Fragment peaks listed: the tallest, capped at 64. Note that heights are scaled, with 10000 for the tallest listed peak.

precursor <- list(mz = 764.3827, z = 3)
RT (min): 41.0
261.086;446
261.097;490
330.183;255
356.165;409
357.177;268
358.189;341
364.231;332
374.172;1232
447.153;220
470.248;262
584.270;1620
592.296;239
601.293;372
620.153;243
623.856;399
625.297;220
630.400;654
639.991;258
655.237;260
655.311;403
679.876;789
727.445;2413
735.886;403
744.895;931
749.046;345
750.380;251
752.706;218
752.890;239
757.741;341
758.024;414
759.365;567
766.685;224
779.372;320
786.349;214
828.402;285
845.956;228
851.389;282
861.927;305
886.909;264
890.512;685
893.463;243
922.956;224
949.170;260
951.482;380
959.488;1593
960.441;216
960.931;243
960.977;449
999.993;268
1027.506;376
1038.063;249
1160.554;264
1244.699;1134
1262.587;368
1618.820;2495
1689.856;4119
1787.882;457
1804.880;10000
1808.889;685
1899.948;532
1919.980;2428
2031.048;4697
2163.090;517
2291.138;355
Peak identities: 261.086 [b2] | 356.165 [b3-H2O] | 364.231 [y6(2+)] | 374.172 [b3] | 447.153 [int. DAME] | 584.270 [b5-H2O] | 630.400 [y5] | 639.991 [y16(3+)] | 655.311 [b6-H2O] | 679.876 [y11(2+)] | 727.445 [y6] | 735.886 [y12-NH3(2+)] | 786.349 [b7-H2O] | 886.909 [b15-NH3(2+)] | 890.512 [y7] | 959.488 [y16(2+)] | 1244.699 [y10] | 1618.820 [y13] | 1689.856 [y14] | 1787.882 [y15-NH3] | 1804.880 [y15] | 1899.948 [y16-H2O] | 2031.048 [y17] | 2291.138 [precursor]
Likeliest peptide: EMLLDAMENPEKYPQLTIR
Confidence: 0.99
Alternative assignments: none
Formula: C100H163N25O32S2
Calculated monoisotopic mass: 2290.1337 Da
Error: -3.3 ppm
Share of listed intensity explained: 70%
Cleavages seen: 10 of 18
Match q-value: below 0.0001
Source protein: Formate acetyltransferase 1 (pflB, P09373)
Protein's organism: Escherichia coli
Order not fixed by the main ion series: E1-M2, M7-E8, P10-K12, Q15-R19

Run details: The study covers Saccharomyces cerevisiae and Escherichia coli str. K-12 substr. W3110. Experimental condition: extract: newly synthesised protein eluate (amino acid-blocked streptavidin beads). The proteins underwent trypsin digestion. Instrument = Bruker Daltonics timsTOF series.